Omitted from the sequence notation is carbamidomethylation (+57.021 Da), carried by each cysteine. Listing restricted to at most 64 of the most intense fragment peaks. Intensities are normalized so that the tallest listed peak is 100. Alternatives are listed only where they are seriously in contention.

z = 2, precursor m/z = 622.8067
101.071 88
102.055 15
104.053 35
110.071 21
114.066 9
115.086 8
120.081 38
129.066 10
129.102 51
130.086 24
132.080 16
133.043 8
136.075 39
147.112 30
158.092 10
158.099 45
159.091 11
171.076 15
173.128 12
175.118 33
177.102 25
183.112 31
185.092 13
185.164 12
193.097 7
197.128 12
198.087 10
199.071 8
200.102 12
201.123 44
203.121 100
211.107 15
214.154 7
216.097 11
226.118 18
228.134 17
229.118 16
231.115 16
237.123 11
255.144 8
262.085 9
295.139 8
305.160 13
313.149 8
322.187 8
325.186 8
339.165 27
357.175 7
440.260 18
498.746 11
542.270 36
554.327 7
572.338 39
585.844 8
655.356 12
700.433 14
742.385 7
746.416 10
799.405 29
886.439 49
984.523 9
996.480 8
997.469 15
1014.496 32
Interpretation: MVQSGSIGYFR
Assignment confidence: almost certain, 99%
Molecular formula: C55H85N15O16S
Monoisotopic mass: 1243.6019 Da
Bond coverage: 8 of 10
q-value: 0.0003
Source protein: Corticosteroid-binding globulin (Serpina6, P31211)
Location: 226-236
Peptide ends: one end was not made by the enzyme
Stretches of unproven order: M1-V2, G8-Y9
Fragment assignments: [(175.118, "y1 +R"), (322.187, "y2 +F"), (542.270, "y4 +GY"), (655.356, "y5 +I"), (742.385, "y6 +S"), (799.405, "y7 +G"), (886.439, "y8 +S"), (1014.496, "y9 +Q"), (231.115, "b2 +MV"), (158.092, "y1-NH3"), (305.160, "y2-NH3"), (996.480, "y9-H2O"), (997.469, "y9-NH3"), (498.746, "y9-H2O^2+"), (203.121, "a2"), (101.071, "imm(Q)"), (104.053, "imm(M)"), (120.081, "imm(F)"), (136.075, "imm(Y)")]

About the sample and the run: This one is from Rattus norvegicus. The sample: method: nanoLC-MS/MS, data-dependent acquisition, label-free. Enzyme used for proteolysis: trypsin.